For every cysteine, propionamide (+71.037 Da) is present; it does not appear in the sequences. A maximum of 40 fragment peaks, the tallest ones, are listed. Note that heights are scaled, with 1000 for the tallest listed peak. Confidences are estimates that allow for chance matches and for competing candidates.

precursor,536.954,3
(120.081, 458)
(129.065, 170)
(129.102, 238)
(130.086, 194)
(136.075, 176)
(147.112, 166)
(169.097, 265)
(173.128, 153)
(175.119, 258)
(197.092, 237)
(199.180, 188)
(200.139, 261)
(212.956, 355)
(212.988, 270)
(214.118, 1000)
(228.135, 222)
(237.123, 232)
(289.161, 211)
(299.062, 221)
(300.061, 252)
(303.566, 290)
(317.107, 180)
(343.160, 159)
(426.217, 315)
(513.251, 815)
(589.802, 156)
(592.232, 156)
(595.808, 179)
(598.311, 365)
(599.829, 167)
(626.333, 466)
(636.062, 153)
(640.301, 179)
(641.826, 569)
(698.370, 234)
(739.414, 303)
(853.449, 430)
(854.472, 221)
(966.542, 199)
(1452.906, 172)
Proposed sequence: VNLSNDLNLLSHGGR (almost certain, 99%)
Theoretical neutral mass: 1607.8380 Da
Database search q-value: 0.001
Cleavage: one end was not made by the enzyme
Order taken from the database: V1-N2, N5-D6
Explained peaks:
ion	m/z
y1	175.12
b2-NH3	197.09
int(NL-CO)	200.14
b2	214.12
int(NL)	228.14
y3	289.16
int(SND)	317.11
int(NDL)	343.16
y4	426.22
y5	513.25
y11-NH3^2	589.80
y11^2	598.31
y6	626.33
y12^2	641.83
y13^2	698.37
y7	739.41
y8	853.45
y9	966.54

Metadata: Derived from Bos taurus. enzyme=trypsin. MS instrument: Q Exactive HF.